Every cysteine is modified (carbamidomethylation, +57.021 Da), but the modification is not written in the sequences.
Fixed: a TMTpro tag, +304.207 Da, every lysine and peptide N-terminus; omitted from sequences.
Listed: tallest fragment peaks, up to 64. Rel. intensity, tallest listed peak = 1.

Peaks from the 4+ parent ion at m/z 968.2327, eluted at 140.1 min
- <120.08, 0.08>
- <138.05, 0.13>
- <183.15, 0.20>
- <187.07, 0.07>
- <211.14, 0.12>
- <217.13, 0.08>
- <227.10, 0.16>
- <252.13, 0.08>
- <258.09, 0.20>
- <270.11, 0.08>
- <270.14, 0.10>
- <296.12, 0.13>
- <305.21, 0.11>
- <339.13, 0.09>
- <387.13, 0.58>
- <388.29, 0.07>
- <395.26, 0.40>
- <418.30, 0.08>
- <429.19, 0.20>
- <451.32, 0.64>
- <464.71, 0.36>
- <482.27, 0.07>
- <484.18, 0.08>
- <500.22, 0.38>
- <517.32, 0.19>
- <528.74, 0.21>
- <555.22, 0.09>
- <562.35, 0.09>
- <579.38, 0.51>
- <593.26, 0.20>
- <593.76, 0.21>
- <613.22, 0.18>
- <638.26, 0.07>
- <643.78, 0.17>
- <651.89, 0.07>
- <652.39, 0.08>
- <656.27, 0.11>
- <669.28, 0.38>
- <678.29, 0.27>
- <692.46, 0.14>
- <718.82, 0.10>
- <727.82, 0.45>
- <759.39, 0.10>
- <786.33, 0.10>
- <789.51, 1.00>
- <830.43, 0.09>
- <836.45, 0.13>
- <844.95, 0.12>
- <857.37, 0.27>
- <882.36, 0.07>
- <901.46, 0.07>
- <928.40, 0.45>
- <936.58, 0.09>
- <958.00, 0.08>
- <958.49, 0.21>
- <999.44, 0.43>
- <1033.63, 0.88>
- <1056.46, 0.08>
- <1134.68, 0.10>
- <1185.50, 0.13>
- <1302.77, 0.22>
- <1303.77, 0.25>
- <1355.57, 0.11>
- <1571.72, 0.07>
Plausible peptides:
#1 GS[+79.9663]QEAAAGETSVVLAAEPEPCEPATPFPIQK: 95%
PTMs: phosphorylation on S2
Theoretical neutral mass: 3868.9091 Da
Precursor mass error: -1.9 ppm
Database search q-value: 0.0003
Labelled peaks:
- imm. F, 120.08
- internal PI-CO, 183.15
- internal GE, 187.07
- internal PI, 211.14
- internal EP, 227.10
- internal PAT-H2O, 252.13
- internal PC, 258.09
- internal PAT, 270.14
- whole tag, 305.21
- internal EPC, 387.13
- y(4)^2, 395.26
- y(1), 451.32
- internal PEPC, 484.18
- y(6)^2, 517.32
- internal PCEPA, 555.22
- y(2)-NH3, 562.35
- y(2), 579.38
- internal PEPCE, 613.22
- y(9)^2, 651.89
- y(9)^2 13C, 652.39
- internal PCEPAT, 656.27
- y(3), 692.46
- b(5)-H3PO4, 759.39
- b(4), 786.33
- y(4), 789.51
- b(6)-H3PO4, 830.43
- y(12)^2, 844.95
- b(5), 857.37
- b(7)-H3PO4, 901.46
- b(6), 928.40
- y(5), 936.58
- y(14)^2, 958.00
- b(8)-H3PO4, 958.49
- b(7), 999.44
- y(6), 1033.63
- b(8), 1056.46
- y(7), 1134.68
- b(9), 1185.50
- y(9), 1302.77
- y(9) 13C, 1303.77
- b(11)-H2O, 1355.57
- b(13), 1571.72

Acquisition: TMT-labelled peptides enriched for phosphopeptides (pS/pT/pY), fractionated, analysed by LC-MS with a 180 min gradient. Experimental condition: fraction: 6. Peptides were produced with trypsin as the protease. Ions fragmented via HCD.